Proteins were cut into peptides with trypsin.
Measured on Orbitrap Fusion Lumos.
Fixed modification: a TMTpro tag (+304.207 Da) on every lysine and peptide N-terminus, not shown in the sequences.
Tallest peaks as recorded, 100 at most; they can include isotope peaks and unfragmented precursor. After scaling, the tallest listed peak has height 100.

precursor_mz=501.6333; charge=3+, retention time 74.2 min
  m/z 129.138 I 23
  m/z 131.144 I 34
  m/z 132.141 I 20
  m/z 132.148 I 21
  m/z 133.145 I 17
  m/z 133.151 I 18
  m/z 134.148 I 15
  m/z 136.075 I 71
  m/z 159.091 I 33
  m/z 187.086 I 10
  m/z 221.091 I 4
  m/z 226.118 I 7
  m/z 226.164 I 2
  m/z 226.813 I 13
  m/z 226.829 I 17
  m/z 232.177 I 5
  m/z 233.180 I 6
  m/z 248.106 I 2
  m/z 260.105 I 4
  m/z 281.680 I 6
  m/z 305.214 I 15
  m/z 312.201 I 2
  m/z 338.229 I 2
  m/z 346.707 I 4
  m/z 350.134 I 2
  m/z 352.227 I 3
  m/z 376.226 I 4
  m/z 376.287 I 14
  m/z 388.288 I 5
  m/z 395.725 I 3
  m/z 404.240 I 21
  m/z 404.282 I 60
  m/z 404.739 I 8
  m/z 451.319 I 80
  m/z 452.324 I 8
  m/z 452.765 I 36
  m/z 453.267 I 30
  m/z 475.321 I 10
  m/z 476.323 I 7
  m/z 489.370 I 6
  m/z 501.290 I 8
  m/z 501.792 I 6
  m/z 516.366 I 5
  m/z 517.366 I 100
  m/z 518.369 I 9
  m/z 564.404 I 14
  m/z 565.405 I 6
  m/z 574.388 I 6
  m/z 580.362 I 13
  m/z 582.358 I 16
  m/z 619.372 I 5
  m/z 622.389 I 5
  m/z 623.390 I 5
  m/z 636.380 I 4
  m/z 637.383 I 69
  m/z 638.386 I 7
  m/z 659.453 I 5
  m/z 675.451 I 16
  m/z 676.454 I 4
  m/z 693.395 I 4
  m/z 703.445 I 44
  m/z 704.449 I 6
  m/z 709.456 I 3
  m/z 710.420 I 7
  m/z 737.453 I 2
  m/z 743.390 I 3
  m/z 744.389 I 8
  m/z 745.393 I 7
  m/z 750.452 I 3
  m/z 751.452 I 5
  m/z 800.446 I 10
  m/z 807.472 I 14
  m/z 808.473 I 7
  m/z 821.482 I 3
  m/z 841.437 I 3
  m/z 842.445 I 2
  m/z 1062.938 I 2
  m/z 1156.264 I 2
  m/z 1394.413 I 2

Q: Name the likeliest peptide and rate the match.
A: VLWYGEK
ID confidence: 99%

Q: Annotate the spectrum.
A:
129.138 → reporter
131.144 → reporter
132.141 → reporter
132.148 → reporter
133.145 → reporter
133.151 → reporter
134.148 → reporter
136.075 → Y immonium
159.091 → W immonium
221.091 → internal-YG
226.164 → y(1) 2+
281.680 → y(2)-H2O 2+
305.214 → tag ion
350.134 → internal-YGE
376.287 → a(1)
404.282 → b(1)
451.319 → y(1)
452.324 → y(1) M+1
489.370 → a(2)
517.366 → b(2)
518.369 → b(2) M+1
580.362 → y(2)
619.372 → y(3)-H2O
637.383 → y(3)
638.386 → y(3) M+1
675.451 → a(3)
676.454 → a(3) M+1
703.445 → b(3)
704.449 → b(3) M+1
800.446 → y(4)

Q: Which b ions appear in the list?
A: b1, b2 and b3.

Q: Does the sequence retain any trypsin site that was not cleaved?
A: There are none.

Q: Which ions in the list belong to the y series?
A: y1, y2, y3 and y4.

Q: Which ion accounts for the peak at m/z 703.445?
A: At m/z 703.445 the ion is b(3), which denotes the first 3 residues (VLW), charge 1+.